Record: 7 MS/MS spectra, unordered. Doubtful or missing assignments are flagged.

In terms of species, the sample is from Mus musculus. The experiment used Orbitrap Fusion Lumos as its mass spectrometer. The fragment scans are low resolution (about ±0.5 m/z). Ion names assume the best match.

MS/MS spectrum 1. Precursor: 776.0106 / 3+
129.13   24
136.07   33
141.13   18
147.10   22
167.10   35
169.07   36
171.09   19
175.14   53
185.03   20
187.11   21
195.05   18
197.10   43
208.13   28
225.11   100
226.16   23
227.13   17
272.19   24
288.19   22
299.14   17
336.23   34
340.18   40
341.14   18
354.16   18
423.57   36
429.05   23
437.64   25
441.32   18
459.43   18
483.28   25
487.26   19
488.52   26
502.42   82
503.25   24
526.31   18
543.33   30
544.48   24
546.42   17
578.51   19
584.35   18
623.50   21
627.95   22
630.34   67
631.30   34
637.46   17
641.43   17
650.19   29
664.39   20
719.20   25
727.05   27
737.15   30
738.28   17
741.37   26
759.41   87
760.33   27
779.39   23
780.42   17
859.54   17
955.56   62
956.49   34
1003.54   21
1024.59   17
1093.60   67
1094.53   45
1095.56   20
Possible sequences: unidentified
Neutral mass: 2325.010 Da

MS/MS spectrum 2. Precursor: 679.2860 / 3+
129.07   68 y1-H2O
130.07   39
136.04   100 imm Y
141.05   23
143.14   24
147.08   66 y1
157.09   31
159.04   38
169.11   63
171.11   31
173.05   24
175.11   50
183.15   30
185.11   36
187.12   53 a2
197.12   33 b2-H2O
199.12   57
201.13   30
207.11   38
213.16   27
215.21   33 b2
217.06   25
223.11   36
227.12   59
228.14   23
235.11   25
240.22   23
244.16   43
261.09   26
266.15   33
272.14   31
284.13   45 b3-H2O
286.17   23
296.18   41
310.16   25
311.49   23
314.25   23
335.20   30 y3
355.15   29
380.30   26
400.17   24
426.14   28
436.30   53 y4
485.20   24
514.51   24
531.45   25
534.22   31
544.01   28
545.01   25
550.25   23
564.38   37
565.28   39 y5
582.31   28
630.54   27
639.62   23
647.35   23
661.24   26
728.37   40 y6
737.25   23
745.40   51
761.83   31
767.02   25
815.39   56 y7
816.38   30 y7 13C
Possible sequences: {"ITSFPESES(+79.97)YSYETSTK": "about even", "ITS(+79.97)FPESESYSYETSTK": "less likely", "ITSFPES(+79.97)ESYSYETSTK": "less likely", "ITSFPESESY(+79.97)SYETSTK": "less likely"}
The doubt is over which residue is modified.
Neutral mass: 2034.836 Da

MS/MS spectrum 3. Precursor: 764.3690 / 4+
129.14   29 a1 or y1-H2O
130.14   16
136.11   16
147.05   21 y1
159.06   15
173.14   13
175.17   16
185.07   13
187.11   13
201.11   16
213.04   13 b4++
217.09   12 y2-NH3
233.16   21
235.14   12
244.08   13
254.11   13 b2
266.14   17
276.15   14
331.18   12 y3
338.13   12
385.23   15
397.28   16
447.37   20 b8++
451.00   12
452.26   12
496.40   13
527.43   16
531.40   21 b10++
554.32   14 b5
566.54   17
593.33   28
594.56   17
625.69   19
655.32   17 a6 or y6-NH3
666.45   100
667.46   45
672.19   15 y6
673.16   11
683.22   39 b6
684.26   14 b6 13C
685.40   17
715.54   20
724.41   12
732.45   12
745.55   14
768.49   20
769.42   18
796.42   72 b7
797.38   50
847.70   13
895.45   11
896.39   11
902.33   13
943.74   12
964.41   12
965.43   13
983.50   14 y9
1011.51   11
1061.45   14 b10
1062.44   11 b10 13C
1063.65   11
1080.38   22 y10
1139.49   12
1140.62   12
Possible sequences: {"RPGNEELPPAAATGATSLVAAPHSSSSS(+79.97)PSK": "more likely than not", "RPGNEELPPAAATGATSLVAAPHSSSS(+79.97)SPSK": "less likely", "RPGNEELPPAAATGATSLVAAPHSSS(+79.97)SSPSK": "less likely"}
The doubt is over which residue is modified.
Neutral mass: 3053.447 Da

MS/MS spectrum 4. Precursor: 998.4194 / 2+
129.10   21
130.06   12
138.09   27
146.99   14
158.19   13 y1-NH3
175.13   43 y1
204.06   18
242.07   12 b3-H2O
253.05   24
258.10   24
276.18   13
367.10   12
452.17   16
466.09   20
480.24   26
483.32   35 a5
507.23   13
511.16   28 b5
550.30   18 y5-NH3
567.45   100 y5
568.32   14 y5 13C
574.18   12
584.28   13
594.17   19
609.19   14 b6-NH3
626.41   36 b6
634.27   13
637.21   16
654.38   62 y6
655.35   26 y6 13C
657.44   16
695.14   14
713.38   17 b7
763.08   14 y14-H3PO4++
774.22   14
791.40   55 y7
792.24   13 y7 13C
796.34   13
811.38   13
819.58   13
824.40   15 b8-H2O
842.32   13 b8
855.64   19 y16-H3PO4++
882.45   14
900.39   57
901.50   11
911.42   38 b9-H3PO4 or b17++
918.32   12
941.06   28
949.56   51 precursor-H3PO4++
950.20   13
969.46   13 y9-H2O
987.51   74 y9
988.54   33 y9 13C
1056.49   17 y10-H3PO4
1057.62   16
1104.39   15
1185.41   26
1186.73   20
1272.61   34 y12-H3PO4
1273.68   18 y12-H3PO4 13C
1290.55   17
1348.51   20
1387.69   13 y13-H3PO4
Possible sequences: {"STANHDSES(+79.97)PVHSPSAHR": "almost certain"}
PTMs: phosphorylation on S9
Theoretical neutral mass: 1994.8232 Da
Share of listed intensity explained: 57%
Neutral mass: 1994.824 Da

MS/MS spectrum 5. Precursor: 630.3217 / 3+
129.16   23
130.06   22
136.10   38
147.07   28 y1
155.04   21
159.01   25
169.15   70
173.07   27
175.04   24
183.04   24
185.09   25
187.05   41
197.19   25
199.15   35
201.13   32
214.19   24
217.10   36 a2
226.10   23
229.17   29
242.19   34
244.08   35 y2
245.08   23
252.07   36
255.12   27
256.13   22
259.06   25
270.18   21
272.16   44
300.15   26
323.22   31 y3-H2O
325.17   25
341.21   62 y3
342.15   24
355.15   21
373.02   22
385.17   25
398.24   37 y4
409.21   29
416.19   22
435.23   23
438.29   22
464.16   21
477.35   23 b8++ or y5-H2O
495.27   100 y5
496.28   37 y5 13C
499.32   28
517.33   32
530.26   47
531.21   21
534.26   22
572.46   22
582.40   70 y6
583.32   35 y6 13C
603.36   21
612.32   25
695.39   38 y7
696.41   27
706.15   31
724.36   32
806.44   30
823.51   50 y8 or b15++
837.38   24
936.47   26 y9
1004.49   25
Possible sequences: {"IMETS(+79.97)PTLLQISPGPPK": "more likely than not", "IMET(+79.97)SPTLLQISPGPPK": "less likely", "IMETSPT(+79.97)LLQISPGPPK": "less likely"}
The doubt is over which residue is modified.
Neutral mass: 1887.943 Da

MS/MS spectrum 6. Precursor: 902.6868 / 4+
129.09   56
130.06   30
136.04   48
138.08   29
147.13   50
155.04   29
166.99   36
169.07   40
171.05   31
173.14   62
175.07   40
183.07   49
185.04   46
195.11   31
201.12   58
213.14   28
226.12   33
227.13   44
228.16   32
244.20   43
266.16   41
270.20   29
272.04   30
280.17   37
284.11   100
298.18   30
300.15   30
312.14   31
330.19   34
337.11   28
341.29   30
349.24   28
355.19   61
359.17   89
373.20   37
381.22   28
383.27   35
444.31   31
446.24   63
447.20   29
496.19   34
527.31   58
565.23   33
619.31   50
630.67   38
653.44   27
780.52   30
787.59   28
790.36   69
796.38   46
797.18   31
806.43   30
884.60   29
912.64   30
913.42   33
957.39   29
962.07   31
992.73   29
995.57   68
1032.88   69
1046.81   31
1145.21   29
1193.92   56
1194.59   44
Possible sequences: none found
Neutral mass: 3606.718 Da

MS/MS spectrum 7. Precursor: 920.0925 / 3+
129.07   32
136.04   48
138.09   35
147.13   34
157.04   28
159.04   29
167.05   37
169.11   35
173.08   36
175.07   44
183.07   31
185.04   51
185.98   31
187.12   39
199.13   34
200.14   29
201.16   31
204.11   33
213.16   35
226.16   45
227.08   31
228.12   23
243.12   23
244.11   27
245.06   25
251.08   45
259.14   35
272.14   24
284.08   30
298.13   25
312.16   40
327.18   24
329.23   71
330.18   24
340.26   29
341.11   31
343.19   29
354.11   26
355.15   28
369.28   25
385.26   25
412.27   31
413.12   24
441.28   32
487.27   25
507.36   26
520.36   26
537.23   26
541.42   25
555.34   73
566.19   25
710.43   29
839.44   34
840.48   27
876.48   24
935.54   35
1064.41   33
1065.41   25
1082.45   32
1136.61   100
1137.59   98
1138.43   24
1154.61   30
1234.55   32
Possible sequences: unassigned
Neutral mass: 2757.256 Da